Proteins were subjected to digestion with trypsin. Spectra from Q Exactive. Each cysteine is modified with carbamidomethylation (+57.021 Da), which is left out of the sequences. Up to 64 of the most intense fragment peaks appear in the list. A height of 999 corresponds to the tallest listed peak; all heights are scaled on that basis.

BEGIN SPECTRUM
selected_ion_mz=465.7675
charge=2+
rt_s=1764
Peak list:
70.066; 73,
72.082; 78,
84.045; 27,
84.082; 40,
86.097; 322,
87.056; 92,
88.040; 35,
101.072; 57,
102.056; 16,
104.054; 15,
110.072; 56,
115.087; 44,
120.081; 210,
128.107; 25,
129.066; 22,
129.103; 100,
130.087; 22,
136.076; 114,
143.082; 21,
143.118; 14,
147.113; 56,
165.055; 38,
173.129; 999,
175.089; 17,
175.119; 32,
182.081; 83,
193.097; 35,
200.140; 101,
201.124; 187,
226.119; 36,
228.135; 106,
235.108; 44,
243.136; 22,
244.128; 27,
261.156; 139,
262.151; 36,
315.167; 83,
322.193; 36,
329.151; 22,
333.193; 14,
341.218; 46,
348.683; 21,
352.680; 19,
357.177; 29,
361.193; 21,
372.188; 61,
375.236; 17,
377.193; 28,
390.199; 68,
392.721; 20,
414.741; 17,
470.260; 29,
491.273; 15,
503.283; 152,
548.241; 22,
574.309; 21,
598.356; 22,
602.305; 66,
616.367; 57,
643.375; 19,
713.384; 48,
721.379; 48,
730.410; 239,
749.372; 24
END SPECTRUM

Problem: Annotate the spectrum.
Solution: 147.113 = y1; 261.156 = y2; 390.199 = y3; 503.283 = y4; 616.367 = y5; 730.410 = y6; 201.124 = b2; 315.167 = b3; 129.103 = y1-H2O; 130.087 = y1-NH3; 244.128 = y2-NH3; 372.188 = y3-H2O; 598.356 = y5-H2O; 713.384 = y6-NH3; 173.129 = a2; 200.140 = internal IN-CO; 228.135 = internal IN; 243.136 = internal LE; 341.218 = internal INI; 357.177 = internal LEN; 470.260 = internal NILE; 84.045 = imm(E-H2O); 84.082 = imm(K-NH3); 86.097 = imm(L/I); 87.056 = imm(N); 102.056 = imm(E)

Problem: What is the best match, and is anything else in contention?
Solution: SINILENK, probability 99%

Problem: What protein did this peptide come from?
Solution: Uncharacterized protein (GPY51_24460, A0A6L9JR52), residues 40 to 47.

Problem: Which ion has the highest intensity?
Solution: m/z 173.129 = a2; the first 2 residues (SI), charge 1+, minus CO.

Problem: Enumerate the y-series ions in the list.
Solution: y1, y2, y3, y4, y5 and y6.

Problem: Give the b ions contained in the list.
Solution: b2 and b3.